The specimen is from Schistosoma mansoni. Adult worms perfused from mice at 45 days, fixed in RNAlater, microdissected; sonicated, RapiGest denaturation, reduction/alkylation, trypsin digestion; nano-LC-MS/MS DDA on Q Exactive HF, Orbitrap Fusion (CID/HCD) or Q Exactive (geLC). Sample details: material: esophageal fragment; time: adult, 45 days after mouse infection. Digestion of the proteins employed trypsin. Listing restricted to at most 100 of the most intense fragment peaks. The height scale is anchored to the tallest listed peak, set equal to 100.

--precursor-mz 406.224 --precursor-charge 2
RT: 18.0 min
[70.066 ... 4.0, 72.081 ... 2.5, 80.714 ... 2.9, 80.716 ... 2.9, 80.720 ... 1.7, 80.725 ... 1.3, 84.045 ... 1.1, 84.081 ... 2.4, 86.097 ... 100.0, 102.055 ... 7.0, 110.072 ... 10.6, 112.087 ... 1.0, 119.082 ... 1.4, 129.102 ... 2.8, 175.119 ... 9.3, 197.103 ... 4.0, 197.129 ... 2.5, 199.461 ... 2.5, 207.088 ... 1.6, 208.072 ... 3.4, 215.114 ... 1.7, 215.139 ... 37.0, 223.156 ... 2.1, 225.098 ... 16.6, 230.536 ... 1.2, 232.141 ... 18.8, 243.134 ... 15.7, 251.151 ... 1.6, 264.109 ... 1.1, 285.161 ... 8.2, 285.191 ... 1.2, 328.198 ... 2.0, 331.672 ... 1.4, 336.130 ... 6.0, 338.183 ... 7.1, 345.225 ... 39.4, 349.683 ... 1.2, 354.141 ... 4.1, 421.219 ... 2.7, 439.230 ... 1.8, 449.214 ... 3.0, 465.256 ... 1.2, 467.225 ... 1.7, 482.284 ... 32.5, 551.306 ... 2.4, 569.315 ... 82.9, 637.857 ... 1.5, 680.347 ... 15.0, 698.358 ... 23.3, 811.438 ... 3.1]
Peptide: LESHIGR
Certainty: very high
Formula: C34H58N12O11
Intensity explained: 92%
Annotation: 86.097: Imm-L/I, 569.315: y5, 345.225: y3, 215.139: a2, 482.284: y4, 698.358: y6, 232.141: y2, 225.098: int(SH), 243.134: b2, 680.347: y6-H2O, 110.072: Imm-H, 175.119: y1, 285.161: y5^2, 338.183: int(SHI), 102.055: Imm-E, 336.130: int(ESH-H2O), 354.141: int(ESH), 197.103: int(SH-CO), 811.438: precursor, 449.214: b4-H2O, 551.306: y5-H2O, 223.156: int(HI-CO), 328.198: y3-NH3, 439.230: a4, 467.225: b4, 215.114: y2-NH3, 251.151: int(HI), 207.088: int(SH-H2O), 349.683: y6^2, 465.256: y4-NH3, 84.045: Imm-E-H2O, 112.087: Imm-R-NH3